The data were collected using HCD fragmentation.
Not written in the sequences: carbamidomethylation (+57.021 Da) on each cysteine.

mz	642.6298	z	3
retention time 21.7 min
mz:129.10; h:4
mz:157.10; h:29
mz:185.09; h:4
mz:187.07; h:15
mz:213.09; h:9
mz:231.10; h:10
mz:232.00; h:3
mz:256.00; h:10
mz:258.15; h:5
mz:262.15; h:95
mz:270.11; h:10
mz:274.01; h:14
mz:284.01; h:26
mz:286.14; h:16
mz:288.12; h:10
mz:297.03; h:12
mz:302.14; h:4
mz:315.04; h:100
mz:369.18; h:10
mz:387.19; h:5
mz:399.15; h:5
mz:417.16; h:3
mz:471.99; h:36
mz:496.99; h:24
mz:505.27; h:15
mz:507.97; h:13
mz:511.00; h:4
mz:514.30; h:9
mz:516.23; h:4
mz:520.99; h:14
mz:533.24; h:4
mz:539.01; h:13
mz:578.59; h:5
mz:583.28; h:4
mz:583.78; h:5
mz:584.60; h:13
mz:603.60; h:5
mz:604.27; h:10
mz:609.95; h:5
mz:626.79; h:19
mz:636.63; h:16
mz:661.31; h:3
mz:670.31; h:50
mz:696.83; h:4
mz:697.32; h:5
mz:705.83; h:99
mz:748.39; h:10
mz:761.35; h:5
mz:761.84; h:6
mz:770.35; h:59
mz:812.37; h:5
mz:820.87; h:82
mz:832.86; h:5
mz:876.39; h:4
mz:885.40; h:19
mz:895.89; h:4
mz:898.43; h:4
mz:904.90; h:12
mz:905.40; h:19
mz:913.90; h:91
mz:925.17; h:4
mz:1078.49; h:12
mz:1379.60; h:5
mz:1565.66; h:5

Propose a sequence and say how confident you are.
VGETEASSSSQDKDKDSR
Probability: 99%

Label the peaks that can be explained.
262.15 [y2], 505.27 [y4], 748.39 [y6], 583.28 [y10^2+], 626.79 [y11^2+], 670.31 [y12^2+], 705.83 [y13^2+], 770.35 [y14^2+], 820.87 [y15^2+], 885.40 [y16^2+], 913.90 [y17^2+], 157.10 [b2], 286.14 [b3], 387.19 [b4], 516.23 [b5], 832.86 [b16^2+], 876.39 [b17^2+], 302.14 [y5-NH3^2+], 661.31 [y12-H2O^2+], 696.83 [y13-H2O^2+], 697.32 [y13-NH3^2+], 761.35 [y14-H2O^2+], 761.84 [y14-NH3^2+], 812.37 [y15-NH3^2+], 904.90 [y17-H2O^2+], 905.40 [y17-NH3^2+], 369.18 [b4-H2O], 129.10 [a2], 258.15 [a3], 636.63 [prec-H2O^3+], 187.07 [GE internal], 213.09 [ET-H2O internal], 231.10 [ET internal], 270.11 [GET-H2O internal], 288.12 [GET internal], 417.16 [GETE internal], 583.78 [y10^2+ iso1]

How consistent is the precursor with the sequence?
By calculation the m/z is 642.6276, which means an error of +3.4 ppm.